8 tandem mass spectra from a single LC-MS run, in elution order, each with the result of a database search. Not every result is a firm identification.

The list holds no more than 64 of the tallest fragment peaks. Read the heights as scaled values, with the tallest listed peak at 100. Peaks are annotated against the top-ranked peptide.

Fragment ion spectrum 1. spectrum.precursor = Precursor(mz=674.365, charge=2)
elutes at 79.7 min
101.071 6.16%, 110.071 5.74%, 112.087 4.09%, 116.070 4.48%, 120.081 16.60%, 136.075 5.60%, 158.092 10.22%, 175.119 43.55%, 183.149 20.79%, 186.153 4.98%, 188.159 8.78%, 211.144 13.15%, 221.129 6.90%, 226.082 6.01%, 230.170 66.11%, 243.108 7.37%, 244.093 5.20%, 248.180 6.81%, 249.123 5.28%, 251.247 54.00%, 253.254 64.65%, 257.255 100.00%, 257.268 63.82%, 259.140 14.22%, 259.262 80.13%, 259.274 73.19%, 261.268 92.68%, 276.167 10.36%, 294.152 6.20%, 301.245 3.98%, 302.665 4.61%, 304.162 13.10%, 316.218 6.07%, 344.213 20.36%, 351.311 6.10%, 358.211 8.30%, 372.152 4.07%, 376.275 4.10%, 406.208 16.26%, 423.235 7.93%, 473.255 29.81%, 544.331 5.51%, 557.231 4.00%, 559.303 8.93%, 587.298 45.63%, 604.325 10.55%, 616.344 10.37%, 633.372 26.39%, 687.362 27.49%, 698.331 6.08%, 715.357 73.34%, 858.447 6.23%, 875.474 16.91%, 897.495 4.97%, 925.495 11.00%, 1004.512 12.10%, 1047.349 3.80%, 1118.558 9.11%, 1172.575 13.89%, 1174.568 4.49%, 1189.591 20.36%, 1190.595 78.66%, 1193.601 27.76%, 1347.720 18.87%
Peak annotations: 175.119 is y1 +R, 276.167 is y2 +T, 423.235 is y3 +F, 633.372 is y5 +PI, 875.474 is y7 +NQ, 1004.512 is y8 +E, 344.213 is b1 +[+229.1629]-N, 473.255 is b2 +E, 587.298 is b3 +N, 715.357 is b4 +Q, 925.495 is b6 +PI, 158.092 is y1-NH3, 259.140 is y2-NH3, 406.208 is y3-NH3, 616.344 is y5-NH3, 858.447 is y7-NH3, 698.331 is b4-NH3, 316.218 is a1, 559.303 is a3, 687.362 is a4, 897.495 is a6, 1347.720 is prec, 358.211 is internal PIF, 372.152 is internal ENQ, 101.071 is Q immonium, 112.087 is R-NH3 immonium, 120.081 is F immonium, 230.170 is intact tag
What it could be:
#1 [+229.1629]-NENQPIFTR, secure, 99%

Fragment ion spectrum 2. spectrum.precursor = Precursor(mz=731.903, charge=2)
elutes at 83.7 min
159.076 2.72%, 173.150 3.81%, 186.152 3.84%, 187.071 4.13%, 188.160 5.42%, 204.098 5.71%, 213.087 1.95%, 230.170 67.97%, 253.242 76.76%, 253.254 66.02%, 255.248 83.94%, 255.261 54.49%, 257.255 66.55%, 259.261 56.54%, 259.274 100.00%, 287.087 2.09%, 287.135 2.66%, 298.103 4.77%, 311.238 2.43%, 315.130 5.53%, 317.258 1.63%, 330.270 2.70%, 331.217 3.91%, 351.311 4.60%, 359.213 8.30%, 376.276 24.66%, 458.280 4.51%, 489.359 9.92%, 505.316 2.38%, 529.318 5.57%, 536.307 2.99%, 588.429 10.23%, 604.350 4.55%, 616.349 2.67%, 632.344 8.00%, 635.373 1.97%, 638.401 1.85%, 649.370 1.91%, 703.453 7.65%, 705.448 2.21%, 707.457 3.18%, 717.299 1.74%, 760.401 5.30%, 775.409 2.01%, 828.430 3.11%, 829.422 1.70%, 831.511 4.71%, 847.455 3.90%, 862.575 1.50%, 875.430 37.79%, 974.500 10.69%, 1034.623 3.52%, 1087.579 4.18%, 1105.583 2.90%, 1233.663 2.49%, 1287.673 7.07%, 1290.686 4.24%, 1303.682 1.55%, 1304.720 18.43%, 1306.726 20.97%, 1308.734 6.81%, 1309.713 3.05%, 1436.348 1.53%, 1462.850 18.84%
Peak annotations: 376.276 is y1 +K[+229.1629], 536.307 is y2 +C[+57.0215], 635.373 is y3 +V, 847.455 is y5 +PD, 359.213 is b1 +[+229.1629]-E, 458.280 is b2 +V, 529.318 is b3 +A, 616.349 is b4 +S, 828.430 is b6 +PD, 331.217 is a1, 230.170 is intact tag
What it could be:
#1 [+229.1629]-EVASPDVC[+57.0215]K[+229.1629], probable, 90%

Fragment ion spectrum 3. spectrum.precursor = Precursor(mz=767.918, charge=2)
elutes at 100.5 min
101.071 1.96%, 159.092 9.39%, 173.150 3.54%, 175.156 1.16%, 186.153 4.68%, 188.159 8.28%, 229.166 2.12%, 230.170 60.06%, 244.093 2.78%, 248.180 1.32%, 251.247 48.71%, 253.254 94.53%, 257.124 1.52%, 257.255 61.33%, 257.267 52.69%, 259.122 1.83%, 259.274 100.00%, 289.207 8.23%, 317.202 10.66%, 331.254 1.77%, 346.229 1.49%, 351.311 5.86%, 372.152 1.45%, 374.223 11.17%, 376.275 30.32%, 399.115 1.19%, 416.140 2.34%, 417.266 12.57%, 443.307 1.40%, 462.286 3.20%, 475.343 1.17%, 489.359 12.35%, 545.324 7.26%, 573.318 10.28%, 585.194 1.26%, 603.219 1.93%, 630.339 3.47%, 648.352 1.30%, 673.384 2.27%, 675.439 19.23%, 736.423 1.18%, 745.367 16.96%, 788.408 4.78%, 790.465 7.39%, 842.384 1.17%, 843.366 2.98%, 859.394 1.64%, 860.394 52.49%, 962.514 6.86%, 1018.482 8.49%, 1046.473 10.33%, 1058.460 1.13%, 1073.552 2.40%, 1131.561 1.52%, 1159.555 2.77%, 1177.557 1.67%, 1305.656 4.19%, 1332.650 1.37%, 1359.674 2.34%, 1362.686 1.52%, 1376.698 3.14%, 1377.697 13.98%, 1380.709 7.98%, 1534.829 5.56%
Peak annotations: 376.275 is y1 +K[+229.1629], 489.359 is y2 +I, 675.439 is y3 +W, 790.465 is y4 +D, 962.514 is y6 +GD, 317.202 is b1 +[+229.1629]-S, 374.223 is b2 +G, 573.318 is b4 +AQ, 630.339 is b5 +G, 745.367 is b6 +D, 860.394 is b7 +D, 1046.473 is b8 +W, 1159.555 is b9 +I, 1073.552 is y7-NH3, 842.384 is b7-H2O, 843.366 is b7-NH3, 289.207 is a1, 346.229 is a2, 417.266 is a3, 545.324 is a4, 1018.482 is a8, 1131.561 is a9, 1534.829 is prec, 257.124 is internal GAQ, 372.152 is internal AQGD, 416.140 is internal QGDD, 101.071 is Q immonium, 159.092 is W immonium, 230.170 is intact tag
What it could be:
#1 [+229.1629]-SGAQGDDWIK[+229.1629], secure, 99%

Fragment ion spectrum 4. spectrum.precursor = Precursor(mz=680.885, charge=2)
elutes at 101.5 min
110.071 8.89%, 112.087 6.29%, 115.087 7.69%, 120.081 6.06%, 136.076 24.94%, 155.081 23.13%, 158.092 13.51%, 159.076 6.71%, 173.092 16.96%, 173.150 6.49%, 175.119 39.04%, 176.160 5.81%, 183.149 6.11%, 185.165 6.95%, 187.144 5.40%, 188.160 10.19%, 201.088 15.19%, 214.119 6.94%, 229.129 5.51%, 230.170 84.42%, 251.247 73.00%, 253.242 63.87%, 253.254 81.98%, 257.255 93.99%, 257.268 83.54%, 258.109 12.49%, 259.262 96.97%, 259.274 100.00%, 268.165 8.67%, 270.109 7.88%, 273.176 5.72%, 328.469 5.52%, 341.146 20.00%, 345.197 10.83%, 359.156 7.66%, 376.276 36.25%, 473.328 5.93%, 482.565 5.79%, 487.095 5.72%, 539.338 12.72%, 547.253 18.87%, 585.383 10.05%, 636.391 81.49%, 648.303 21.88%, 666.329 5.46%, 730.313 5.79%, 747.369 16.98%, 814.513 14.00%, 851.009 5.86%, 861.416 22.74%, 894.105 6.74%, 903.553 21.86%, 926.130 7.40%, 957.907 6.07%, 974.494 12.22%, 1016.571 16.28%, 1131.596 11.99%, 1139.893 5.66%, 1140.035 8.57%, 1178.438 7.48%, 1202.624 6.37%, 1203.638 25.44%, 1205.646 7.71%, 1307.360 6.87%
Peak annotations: 175.119 is y1 +R, 814.513 is y7, 1016.571 is y9 +SD, 345.197 is b1 +[+229.1629]-D, 547.253 is b3 +SD, 648.303 is b4 +T, 747.369 is b5 +V, 861.416 is b6 +N, 974.494 is b7 +I, 158.092 is y1-NH3, 112.087 is R-NH3 immonium, 230.170 is intact tag
What it could be:
#1 [+229.1629]-DSDTVNIIVR, probable, 90%

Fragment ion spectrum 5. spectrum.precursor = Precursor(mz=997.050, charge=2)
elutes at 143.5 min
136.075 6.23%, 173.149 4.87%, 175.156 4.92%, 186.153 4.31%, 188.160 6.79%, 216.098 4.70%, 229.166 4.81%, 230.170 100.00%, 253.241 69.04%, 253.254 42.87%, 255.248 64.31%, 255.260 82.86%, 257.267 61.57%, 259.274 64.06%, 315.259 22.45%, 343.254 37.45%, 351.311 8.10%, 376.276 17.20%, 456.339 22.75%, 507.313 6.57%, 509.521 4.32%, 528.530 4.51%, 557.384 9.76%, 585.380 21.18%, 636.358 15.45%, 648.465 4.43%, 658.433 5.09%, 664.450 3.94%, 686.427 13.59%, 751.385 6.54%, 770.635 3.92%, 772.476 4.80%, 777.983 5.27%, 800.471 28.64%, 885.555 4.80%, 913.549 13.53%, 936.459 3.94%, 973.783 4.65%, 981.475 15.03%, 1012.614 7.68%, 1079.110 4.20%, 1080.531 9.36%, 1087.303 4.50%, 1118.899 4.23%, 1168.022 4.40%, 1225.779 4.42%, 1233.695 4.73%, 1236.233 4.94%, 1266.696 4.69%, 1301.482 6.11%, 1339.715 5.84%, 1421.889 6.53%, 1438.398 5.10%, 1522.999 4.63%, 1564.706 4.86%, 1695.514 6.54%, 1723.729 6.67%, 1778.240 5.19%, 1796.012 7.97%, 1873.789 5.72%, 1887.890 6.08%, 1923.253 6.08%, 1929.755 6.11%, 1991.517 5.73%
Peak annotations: 376.276 is y1 +K[+229.1629], 507.313 is y2 +M, 636.358 is y3 +E, 751.385 is y4 +D, 981.475 is y6 +TE, 343.254 is b1 +[+229.1629]-L, 456.339 is b2 +L, 585.380 is b3 +E, 686.427 is b4 +T, 800.471 is b5 +N, 913.549 is b6 +L, 1012.614 is b7 +V, 315.259 is a1, 557.384 is a3, 658.433 is a4, 772.476 is a5, 885.555 is a6, 230.170 is intact tag
What it could be:
#1 [+229.1629]-LLETNLVTEDEMK[+229.1629], secure, 99%

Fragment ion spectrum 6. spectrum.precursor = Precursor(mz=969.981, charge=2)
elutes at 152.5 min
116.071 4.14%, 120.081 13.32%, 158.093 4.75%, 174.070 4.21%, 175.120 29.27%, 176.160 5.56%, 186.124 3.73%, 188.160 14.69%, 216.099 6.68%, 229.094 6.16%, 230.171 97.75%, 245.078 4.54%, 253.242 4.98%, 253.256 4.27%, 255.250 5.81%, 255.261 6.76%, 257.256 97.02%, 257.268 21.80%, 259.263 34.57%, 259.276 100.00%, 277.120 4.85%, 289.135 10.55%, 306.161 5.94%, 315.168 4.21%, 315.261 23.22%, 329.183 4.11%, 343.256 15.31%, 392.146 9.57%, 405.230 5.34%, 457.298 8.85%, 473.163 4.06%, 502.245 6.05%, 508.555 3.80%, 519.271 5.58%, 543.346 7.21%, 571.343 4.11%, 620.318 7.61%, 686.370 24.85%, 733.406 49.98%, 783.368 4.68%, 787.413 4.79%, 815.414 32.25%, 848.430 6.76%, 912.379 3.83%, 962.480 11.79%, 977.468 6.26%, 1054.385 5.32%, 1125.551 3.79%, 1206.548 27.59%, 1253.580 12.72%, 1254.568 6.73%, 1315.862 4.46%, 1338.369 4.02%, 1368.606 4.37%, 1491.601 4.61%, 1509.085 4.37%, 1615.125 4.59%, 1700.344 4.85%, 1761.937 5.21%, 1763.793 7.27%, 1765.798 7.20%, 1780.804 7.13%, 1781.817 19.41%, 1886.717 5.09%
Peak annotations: 175.120 is y1 +R, 306.161 is y2 +M, 405.230 is y3 +V, 519.271 is y4 +N, 620.318 is y5 +T, 733.406 is y6 +L, 848.430 is y7 +D, 977.468 is y8 +E, 1253.580 is y10 +EF, 1368.606 is y11 +D, 343.256 is b1 +[+229.1629]-I, 457.298 is b2 +N, 571.343 is b3 +N, 686.370 is b4 +D, 815.414 is b5 +E, 962.480 is b6 +F, 1206.548 is b8 +ED, 158.093 is y1-NH3, 289.135 is y2-NH3, 502.245 is y4-NH3, 315.261 is a1, 543.346 is a3, 787.413 is a5, 315.168 is internal TNV, 329.183 is internal LTN, 392.146 is internal DEF, 473.163 is internal NNDE, 120.081 is F immonium, 230.171 is intact tag
What it could be:
#1 [+229.1629]-INNDEFEDLTNVMR, probable, 90%

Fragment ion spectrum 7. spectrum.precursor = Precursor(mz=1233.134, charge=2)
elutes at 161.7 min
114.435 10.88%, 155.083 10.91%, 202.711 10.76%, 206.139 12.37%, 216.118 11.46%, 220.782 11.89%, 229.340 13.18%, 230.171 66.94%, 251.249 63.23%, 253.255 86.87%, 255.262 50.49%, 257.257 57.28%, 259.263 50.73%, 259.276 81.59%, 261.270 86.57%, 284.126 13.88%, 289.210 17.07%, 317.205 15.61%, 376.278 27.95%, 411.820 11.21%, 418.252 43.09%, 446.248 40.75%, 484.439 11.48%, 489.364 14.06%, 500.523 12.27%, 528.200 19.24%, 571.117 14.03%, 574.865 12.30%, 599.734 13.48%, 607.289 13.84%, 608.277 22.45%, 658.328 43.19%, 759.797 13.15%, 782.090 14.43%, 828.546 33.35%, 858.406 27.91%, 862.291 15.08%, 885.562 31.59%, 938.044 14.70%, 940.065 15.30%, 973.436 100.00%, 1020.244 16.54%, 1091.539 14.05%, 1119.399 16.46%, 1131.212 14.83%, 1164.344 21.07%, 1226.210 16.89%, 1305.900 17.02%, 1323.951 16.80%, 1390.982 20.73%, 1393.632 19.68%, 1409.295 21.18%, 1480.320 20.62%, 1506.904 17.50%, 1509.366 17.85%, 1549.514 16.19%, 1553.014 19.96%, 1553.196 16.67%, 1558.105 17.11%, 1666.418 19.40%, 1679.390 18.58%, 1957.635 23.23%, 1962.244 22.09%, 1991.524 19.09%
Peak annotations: 376.278 is y1 +K[+229.1629], 489.364 is y2 +I, 828.546 is y5 +PEI, 885.562 is y6 +G, 317.205 is b1 +[+229.1629]-S, 446.248 is b2 +E, 658.328 is b4 +PD, 858.406 is b6 +EA, 973.436 is b7 +D, 289.210 is a1, 418.252 is a2, 284.126 is internal ADP, 528.200 is internal PDEAD, 608.277 is internal PFSFE, 230.171 is intact tag
What it could be:
#1 [+229.1629]-SEPDEADPFSFEGPEIIK[+229.1629], secure, 99%

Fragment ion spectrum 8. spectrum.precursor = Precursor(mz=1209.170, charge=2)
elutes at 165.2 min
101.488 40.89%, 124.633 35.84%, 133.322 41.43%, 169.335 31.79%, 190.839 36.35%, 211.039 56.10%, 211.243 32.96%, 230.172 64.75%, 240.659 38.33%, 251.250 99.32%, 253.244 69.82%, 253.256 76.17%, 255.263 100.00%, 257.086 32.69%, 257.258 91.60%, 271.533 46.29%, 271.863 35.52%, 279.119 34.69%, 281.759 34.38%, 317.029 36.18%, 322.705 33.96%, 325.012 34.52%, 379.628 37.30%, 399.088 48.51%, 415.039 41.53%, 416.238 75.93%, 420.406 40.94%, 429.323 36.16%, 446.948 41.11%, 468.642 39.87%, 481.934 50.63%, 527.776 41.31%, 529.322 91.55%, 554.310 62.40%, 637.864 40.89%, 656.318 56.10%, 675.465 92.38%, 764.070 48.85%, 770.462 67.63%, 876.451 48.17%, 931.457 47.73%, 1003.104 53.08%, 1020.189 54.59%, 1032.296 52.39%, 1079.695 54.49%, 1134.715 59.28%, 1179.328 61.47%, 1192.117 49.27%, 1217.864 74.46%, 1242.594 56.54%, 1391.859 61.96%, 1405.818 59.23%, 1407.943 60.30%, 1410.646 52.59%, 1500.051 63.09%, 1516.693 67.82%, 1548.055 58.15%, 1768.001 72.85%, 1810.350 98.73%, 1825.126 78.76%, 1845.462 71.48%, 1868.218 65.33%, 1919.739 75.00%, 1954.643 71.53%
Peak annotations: 675.465 is y4, 416.238 is b2 +[+229.1629]-DA, 529.322 is b3 +I, 770.462 is b6 +IAG, 230.172 is intact tag
What it could be:
#1 [+229.1629]-DAIIAGLNETDGDLDLVSK[+229.1629], uncertain, 60%

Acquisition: Species: Mytilus galloprovincialis. Conditions of this sample: material: oocytes; multiplexed conditions: seawater control, DMSO 1.5 M, ethylene glycol 1.5 M, each cryoprotectant with flash freezing or monitored slow freezing; fraction: 3. Proteins were proteolysed with trypsin. Instrument = LTQ Orbitrap Elite.